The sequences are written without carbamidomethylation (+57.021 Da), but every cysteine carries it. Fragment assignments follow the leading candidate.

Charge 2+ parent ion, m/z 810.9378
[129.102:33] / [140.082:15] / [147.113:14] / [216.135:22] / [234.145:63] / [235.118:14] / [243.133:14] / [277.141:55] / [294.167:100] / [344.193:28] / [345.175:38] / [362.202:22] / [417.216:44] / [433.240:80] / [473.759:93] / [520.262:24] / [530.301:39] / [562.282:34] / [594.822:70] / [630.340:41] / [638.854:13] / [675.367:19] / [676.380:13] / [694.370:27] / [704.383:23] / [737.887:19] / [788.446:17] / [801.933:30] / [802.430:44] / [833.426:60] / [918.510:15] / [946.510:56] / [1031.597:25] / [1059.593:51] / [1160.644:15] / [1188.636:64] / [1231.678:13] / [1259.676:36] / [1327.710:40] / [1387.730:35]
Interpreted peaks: y1 +K (147.113), y2 +S (234.145), y3 +Q (362.202), y4 +A (433.240), y5 +E (562.282), y6 +L (675.367), y7 +L (788.446), y12 (1327.710), b2 +HR (294.167), b4 +PE (520.262), b6 +AL (704.383), b7 +E (833.426), b7²⁺ (417.216), b8 +L (946.510), b8²⁺ (473.759), b9 +L (1059.593), b9²⁺ (530.301), b10 +E (1188.636), b10²⁺ (594.822), b11 +A (1259.676), b11²⁺ (630.340), b12 +Q (1387.730), b12²⁺ (694.370), b13²⁺ +S (737.887), y1-H2O (129.102), y2-H2O (216.135), y3-H2O (344.193), y3-NH3 (345.175), b2-NH3 (277.141), a8 (918.510), a9 (1031.597), a10 (1160.644), a11 (1231.678), p-H2O²⁺ (801.933), p-NH3²⁺ (802.430), int. LE (243.133)
Proposed peptide: HRPEALELLEAQSK
Est. probability: 0.99
Mods: none
Mass error: -1.3 ppm
From protein: Kv channel-interacting protein 4 (KCNIP4, Q6PIL6)
Organism: Homo sapiens
Neutral mass: 1619.861 Da

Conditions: The sample was sourced from Homo sapiens. The protease used was trypsin. Fragmented by HCD.